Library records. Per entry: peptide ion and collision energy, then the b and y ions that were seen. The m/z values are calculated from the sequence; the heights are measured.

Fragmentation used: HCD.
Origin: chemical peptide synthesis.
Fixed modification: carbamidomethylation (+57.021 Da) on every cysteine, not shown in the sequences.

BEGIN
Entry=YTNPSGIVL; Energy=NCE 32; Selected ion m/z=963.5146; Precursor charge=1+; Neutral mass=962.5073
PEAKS
{231.170, 14} y2
{265.118, 14} b2
{379.161, 45} b3
{476.214, 15} b4
{563.246, 7} b5
{585.361, 100} y6
{620.267, 30} b6
{699.404, 10} y7
{733.352, 67} b7
{832.420, 21} b8
END

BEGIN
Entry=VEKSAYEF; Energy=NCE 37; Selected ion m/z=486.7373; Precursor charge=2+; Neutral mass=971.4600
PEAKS
{166.086, 100} y1
{229.118, 12} b2
{258.145, 7} b5++
{295.129, 2} y2
{357.213, 3} b3
{444.245, 4} b4
{515.282, 7} b5
{678.346, 9} b6
{744.356, 12} y6
{807.388, 2} b7
{873.399, 6} y7
END

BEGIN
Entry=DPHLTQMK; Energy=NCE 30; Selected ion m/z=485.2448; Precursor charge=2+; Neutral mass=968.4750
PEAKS
{147.113, 10} y1
{213.087, 2} b2
{278.153, 7} y2
{350.146, 5} b3
{379.205, 100} y6++
{406.212, 3} y3
{427.731, 90} y7++
{463.230, 2} b4
{507.260, 19} y4
{620.344, 34} y5
{692.336, 2} b6
{757.403, 17} y6
END

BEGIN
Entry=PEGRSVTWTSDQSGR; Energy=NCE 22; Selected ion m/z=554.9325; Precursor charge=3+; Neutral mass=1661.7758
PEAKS
{227.103, 9} b2
{232.140, 2} y2
{313.666, 7} b6++
{319.172, 11} y3
{325.149, 13} y6++
{364.190, 25} b7++
{375.672, 24} y7++
{440.225, 2} b4
{447.231, 25} y4
{457.230, 53} b8++
{468.712, 16} y8++
{507.754, 59} b9++
{519.236, 6} y9++
{551.270, 12} b10++
{562.258, 33} y5
{608.783, 28} b11++
{626.326, 10} b6
{649.290, 100} y6
{672.813, 8} b12++
{718.847, 40} y13++
{727.373, 29} b7
{750.338, 63} y7
{783.369, 46} y14++
{913.453, 25} b8
{936.417, 14} y8
{1014.500, 8} b9
END

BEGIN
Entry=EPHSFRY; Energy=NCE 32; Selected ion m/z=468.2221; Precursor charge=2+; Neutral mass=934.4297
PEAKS
{182.081, 5} y1
{227.103, 2} b2
{338.182, 6} y2
{355.174, 62} y5++
{364.162, 2} b3
{377.685, 35} b6++
{403.701, 13} y6++
{485.251, 21} y3
{572.283, 100} y4
{709.342, 47} y5
{754.363, 1} b6
{806.394, 2} y6
END

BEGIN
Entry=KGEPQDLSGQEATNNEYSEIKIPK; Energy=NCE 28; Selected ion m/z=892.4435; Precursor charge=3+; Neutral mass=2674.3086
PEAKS
{147.113, 9} y1
{186.124, 2} b2
{244.166, 100} y2
{315.166, 27} b3
{357.250, 18} y3
{428.214, 3} b8++
{485.345, 13} y4
{489.287, 3} y8++
{520.754, 7} b10++
{540.278, 8} b5
{553.808, 2} y9++
{585.275, 23} b11++
{598.429, 6} y5
{610.830, 6} y10++
{620.794, 8} b12++
{655.305, 16} b6
{667.851, 7} y11++
{671.318, 9} b13++
{718.375, 7} y12++
{727.471, 6} y6
{728.339, 3} b14++
{753.894, 7} y13++
{768.389, 24} b7
{785.361, 7} b15++
{814.503, 18} y7
{818.415, 3} y14++
{849.882, 23} b16++
{855.421, 22} b8
{910.955, 3} y16++
{912.442, 9} b9
{931.414, 4} b17++
{954.471, 6} y17++
{977.567, 20} y8
{1011.013, 3} y18++
{1039.451, 4} b19++
{1040.501, 19} b10
{1095.993, 4} b20++
{1106.609, 9} y9
{1169.543, 14} b11
{1181.082, 12} y21++
{1216.582, 20} b22++
{1220.652, 7} y10
{1240.580, 12} b12
{1274.114, 3} y23++
{1334.695, 4} y11
{1341.628, 5} b13
{1435.743, 3} y12
END

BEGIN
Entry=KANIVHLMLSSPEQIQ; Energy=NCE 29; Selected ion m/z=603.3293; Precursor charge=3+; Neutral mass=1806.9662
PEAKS
{147.076, 100} y1
{200.139, 1} b2
{260.160, 38} y2
{332.200, 3} b6++
{388.219, 2} y3
{388.742, 4} b7++
{427.266, 3} b4
{454.263, 6} b8++
{510.805, 8} b9++
{526.335, 6} b5
{554.321, 6} b10++
{597.837, 23} b11++
{614.314, 2} y5
{646.363, 4} b12++
{663.394, 5} b6
{710.884, 32} b13++
{774.914, 53} b14++
{776.478, 8} b7
{831.456, 9} b15++
{907.518, 7} b8
{1020.602, 8} b9
{1107.634, 6} b10
{1194.666, 11} b11
{1420.762, 2} b13
END

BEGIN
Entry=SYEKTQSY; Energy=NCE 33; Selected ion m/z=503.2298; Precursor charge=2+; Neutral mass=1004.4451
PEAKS
{182.081, 81} y1
{251.103, 55} b2
{269.113, 46} y2
{313.661, 1} y5++
{369.177, 4} b6++
{380.145, 13} b3
{397.172, 11} y3
{459.714, 3} y7++
{498.219, 13} y4
{508.240, 5} b4
{609.288, 20} b5
{626.314, 46} y5
{737.346, 46} b6
{755.357, 100} y6
{824.378, 9} b7
{918.420, 5} y7
END

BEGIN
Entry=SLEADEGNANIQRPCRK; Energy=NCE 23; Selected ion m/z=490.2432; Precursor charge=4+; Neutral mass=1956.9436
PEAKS
{147.113, 1} y1
{201.123, 69} b2
{319.852, 2} y7+++
{330.166, 15} b3
{357.866, 3} y8+++
{358.703, 6} y5++
{381.545, 8} y9+++
{401.203, 8} b4
{419.560, 8} y10+++
{422.732, 34} y6++
{438.567, 8} y11+++
{479.274, 41} y7++
{481.581, 5} y12+++
{516.230, 16} b5
{519.923, 15} y13+++
{536.296, 100} y8++
{543.602, 29} y14+++
{560.297, 3} y4
{571.814, 89} y9++
{586.616, 47} y15+++
{624.311, 3} y16+++
{628.836, 43} y10++
{645.273, 7} b6
{657.346, 78} y11++
{702.294, 8} b7
{721.868, 20} y12++
{779.381, 29} y13++
{814.900, 6} y14++
{816.337, 11} b8
{887.374, 3} b9
{1001.417, 1} b10
END